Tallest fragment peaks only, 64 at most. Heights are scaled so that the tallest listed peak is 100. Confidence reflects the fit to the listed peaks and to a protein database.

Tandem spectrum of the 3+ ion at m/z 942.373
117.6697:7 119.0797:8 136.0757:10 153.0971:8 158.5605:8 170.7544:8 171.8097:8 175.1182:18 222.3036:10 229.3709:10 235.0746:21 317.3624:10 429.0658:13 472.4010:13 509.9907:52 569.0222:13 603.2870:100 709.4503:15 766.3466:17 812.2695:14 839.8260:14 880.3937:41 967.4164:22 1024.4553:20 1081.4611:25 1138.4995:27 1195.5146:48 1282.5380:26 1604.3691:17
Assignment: SM[+15.9949]SSGGGSGGGYGNQDQSGGGGSGGYGQQDR (90%)
PTMs: oxidation on M2 | Bond coverage: 11 of 30 | Protein: RNA-binding protein FUS (FUS, P35637) | Organism: Homo sapiens | Neutral mass: 2824.097 Da | Residues whose order the peaks leave open: S1-M2, S3-Q17, G27-D30
Interpreted peaks: 136.0757 -> imm. Y, 175.1182 -> y1, 235.0746 -> b2, 603.2870 -> y5, 766.3466 -> y6, 880.3937 -> y8, 967.4164 -> y9, 1024.4553 -> y10, 1081.4611 -> y11, 1138.4995 -> y12, 1195.5146 -> y13, 1282.5380 -> y14

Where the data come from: The specimen is from Homo sapiens. How were the ions fragmented? By HCD.